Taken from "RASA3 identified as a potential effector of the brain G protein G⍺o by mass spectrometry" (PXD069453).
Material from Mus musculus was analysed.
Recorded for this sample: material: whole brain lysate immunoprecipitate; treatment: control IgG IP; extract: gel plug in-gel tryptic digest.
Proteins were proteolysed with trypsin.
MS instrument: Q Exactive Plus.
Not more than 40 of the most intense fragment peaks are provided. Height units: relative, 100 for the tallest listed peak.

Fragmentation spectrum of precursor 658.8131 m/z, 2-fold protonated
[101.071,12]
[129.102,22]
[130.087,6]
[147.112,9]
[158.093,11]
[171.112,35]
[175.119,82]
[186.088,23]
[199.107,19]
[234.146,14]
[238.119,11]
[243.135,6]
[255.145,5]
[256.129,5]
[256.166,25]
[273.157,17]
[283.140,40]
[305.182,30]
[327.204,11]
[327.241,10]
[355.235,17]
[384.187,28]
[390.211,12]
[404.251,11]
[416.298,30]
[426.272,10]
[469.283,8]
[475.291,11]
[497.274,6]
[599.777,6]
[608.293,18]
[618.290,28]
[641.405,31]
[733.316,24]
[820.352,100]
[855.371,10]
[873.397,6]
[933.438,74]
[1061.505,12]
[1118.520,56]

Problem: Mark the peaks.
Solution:
101.07 immonium Q
158.09 int GQ-CO
171.11 a2
186.09 int GQ
199.11 b2
238.12 b3-H2O
256.13 b3
283.14 int PGQ
384.19 b4
390.21 y3
497.27 b5
599.78 y11-NH3^2
608.29 y11^2
618.29 y5
733.32 y6
820.35 y7
933.44 y8
1061.51 y9
1118.52 y10

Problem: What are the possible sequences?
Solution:
1. TPGQLSDNNSRQ [confident]

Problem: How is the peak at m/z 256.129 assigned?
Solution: m/z 256.129 is labelled b3, which refers to the first 3 residues (TPG), charge 1+.

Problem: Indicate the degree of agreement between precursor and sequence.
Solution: The computed m/z is 658.8131; the error is therefore 0.0 ppm.

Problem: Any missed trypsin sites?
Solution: missed=1; after R11.

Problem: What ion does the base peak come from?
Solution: mz=820.352; ion=y7; description=the last 7 residues (SDNNSRQ), charge 1+